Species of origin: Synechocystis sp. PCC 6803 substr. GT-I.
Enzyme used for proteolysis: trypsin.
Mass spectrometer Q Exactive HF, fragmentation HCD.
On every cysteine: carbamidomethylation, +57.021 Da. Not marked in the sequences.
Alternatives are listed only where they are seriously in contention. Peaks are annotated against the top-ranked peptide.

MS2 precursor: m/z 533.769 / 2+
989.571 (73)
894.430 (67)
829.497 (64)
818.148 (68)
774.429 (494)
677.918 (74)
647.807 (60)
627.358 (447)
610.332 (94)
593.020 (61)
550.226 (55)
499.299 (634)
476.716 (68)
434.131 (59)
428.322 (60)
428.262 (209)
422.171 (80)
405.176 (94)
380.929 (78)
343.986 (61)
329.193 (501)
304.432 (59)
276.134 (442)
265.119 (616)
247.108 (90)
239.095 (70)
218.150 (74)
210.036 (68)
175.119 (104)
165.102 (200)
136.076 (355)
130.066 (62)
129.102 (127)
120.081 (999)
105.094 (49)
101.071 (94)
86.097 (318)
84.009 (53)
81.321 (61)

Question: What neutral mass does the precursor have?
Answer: With 1.00728 as the proton mass, (m/z − 1.00728) × 2 = 1065.523 Da.

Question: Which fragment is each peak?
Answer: y1 +R at 175.12; y3 +GP at 329.19; y4 +V at 428.26; y5 +A at 499.30; y6 +Q at 627.36; y7 +F at 774.43; y6-NH3 at 610.33; b3-H2O at 422.17; b4-H2O at 550.23; a2 at 265.12; int FQ at 276.13; imm. Q at 101.07; imm. F at 120.08; imm. Y at 136.08

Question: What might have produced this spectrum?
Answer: EYFQAVGPR
Confidence: 99%